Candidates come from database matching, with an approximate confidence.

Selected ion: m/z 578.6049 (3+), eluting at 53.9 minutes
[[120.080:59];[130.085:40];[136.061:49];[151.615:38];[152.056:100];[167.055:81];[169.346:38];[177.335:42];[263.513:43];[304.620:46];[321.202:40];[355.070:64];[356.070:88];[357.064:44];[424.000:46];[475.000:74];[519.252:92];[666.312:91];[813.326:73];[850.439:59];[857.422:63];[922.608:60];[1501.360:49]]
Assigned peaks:
m/z 120.080: b2-NH3++
m/z 519.252: y4
m/z 666.312: y5
m/z 813.326: b6
m/z 850.439: y7
m/z 857.422: b8-H3PO4
What it could be:
1) RVS(ph)FNEAALFEQSR, very likely
Modifications: phosphorylation on S3; Calculated monoisotopic mass: 1732.7934 Da; Mass error: -0.3 ppm; Bond coverage: 4 of 13; Species: Homo sapiens; Order not fixed by the main ion series: R1-E6, A8-L9, E11-R14

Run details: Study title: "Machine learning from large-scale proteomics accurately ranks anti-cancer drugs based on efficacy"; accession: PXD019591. The sample was prepared from Homo sapiens. The digesting enzyme was trypsin. MS/MS acquired on Q Exactive Plus.